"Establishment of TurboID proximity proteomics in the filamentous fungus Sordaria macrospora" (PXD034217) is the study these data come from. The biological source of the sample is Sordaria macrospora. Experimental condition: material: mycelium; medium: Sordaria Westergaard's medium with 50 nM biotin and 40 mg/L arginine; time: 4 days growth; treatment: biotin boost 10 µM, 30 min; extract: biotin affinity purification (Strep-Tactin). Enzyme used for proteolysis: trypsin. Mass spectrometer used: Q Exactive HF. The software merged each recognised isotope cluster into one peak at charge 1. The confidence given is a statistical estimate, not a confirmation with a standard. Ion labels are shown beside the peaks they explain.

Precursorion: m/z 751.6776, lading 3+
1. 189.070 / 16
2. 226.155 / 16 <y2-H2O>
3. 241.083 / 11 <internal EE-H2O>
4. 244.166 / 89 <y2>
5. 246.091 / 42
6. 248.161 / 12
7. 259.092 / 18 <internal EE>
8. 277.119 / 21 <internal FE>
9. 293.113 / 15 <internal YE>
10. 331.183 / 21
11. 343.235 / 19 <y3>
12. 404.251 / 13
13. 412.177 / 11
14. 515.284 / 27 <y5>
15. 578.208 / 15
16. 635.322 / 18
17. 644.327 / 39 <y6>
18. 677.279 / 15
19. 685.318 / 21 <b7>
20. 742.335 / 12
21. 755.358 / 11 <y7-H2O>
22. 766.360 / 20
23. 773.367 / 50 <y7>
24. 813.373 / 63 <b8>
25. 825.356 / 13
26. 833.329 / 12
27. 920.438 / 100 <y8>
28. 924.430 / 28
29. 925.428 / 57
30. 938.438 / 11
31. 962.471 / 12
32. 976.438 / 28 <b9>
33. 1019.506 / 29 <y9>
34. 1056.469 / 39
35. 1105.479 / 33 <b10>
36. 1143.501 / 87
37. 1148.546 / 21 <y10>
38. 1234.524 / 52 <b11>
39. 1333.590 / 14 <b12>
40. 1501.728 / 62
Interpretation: ASDKPADQYEEVFEEGDVPK (99%)
Monoisotopic mass: 2252.0121 Da
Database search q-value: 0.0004
Protein match: Pyruvate carboxylase (SMACR_05967, A0A8S8ZUM7)
Residues: 2-21
Measured neutral mass: 2252.011 Da